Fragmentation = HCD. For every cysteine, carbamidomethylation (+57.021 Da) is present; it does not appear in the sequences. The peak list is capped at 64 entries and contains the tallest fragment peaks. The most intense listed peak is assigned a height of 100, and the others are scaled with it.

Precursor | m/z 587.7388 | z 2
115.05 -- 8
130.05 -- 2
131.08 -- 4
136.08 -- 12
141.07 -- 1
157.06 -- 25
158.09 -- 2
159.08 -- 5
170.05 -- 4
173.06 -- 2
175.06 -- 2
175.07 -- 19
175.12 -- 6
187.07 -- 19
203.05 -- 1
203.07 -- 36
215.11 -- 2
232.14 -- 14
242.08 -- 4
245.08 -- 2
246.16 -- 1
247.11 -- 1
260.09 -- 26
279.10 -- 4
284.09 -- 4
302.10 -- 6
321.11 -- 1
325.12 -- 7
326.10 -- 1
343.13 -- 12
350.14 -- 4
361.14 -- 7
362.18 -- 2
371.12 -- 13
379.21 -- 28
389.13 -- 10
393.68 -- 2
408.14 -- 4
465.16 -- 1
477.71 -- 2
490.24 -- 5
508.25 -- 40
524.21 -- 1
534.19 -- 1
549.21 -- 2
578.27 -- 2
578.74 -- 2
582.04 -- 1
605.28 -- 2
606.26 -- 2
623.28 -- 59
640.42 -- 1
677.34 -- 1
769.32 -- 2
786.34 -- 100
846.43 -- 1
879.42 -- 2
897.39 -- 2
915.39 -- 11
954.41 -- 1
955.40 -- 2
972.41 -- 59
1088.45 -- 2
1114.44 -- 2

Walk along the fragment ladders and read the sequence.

Converting the precursor at m/z 587.7388 (2+) to neutral mass gives 1173.463 Da.

y series, read from the C-terminus, starting from water plus a proton (19.018):
y1 175.12: +156.10 = R
y2 232.14: +57.02 = G
y3 379.21: +147.07 = F
y4 508.25: +129.04 = E
y5 623.28: +115.03 = D
y6 786.34: +163.06 = Y
y7 915.39: +129.05 = E
y8 972.41: +57.02 = G
Subtract the last y ion from the whole peptide (MH+): 202.06 = tentatively A + M, or D + S, order unknown

The b-ion series, read from the N-terminus, with a start of 1.007 (one proton):
b2 203.07: +202.06 = tentatively A + M, or D + S, order unknown
b3 260.09: +57.02 = G
b4 389.13: +129.04 = E

The steps fix <202.06>GEYDEFGR, where a mass stands for residues that they leave open.

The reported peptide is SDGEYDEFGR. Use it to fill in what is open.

SD weighs 202.059, for the gap of 202.06.
Peptide mass: 1173.457 Da (calculated).

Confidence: 0.99
Ion assignments: 175.12 y1; 232.14 y2; 379.21 y3; 508.25 y4; 623.28 y5; 786.34 y6; 393.68 y6^2+; 915.39 y7; 972.41 y8; 203.07 b2; 260.09 b3; 389.13 b4; 158.09 y1-NH3; 215.11 y2-NH3; 362.18 y3-NH3; 490.24 y4-H2O; 605.28 y5-H2O; 769.32 y6-NH3; 477.71 y8-H2O^2+; 242.08 b3-H2O; 371.12 b4-H2O; 534.19 b5-H2O; 175.07 a2; 361.14 a4; 578.74 precursor-H2O^2+; 159.08 internal GE-CO; 173.06 internal DG; 187.07 internal GE; 245.08 internal DE; 279.10 internal YD; 284.09 internal DGE-H2O; 302.10 internal DGE; 350.14 internal GEY; 408.14 internal EYD; 136.08 Y immonium